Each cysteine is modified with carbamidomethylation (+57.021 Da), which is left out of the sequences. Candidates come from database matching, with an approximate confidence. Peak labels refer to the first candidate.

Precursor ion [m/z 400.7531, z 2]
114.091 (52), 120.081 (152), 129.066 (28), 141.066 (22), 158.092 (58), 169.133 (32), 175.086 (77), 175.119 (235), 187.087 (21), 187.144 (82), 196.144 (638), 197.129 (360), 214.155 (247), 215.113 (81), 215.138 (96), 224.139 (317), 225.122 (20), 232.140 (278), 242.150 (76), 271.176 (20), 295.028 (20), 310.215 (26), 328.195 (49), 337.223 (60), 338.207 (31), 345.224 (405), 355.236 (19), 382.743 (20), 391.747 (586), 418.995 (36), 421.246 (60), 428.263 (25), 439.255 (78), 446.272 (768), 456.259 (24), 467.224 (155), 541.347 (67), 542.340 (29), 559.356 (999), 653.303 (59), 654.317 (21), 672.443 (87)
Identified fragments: 158.092 is y1-NH3 | 175.119 is y1 | 187.144 is int(LT-CO) | 197.129 is int(LT-H2O) | 214.155 is a2 | 215.113 is y2-NH3 | 215.138 is int(LT) | 224.139 is b2-H2O | 225.122 is b2-NH3 | 232.140 is y2 | 242.150 is b2 | 271.176 is y5-H2O^2 | 328.195 is y3-NH3 | 337.223 is b3-H2O | 338.207 is b3-NH3 | 345.224 is y3 | 355.236 is b3 | 391.747 is prec-H2O^2 | 428.263 is y4-H2O | 439.255 is b4-NH3 | 446.272 is y4 | 541.347 is y5-H2O | 559.356 is y5 | 672.443 is y6
Top hit: QLLTLGR
Confidence: uncertain, 50%
Other possibilities: QILTLGR [uncertain, 50%]
These differ only by I and L, which have the same mass.
Precursor neutral mass: 799.492 Da

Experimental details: The protease used was trypsin. Spectra from Q Exactive Plus.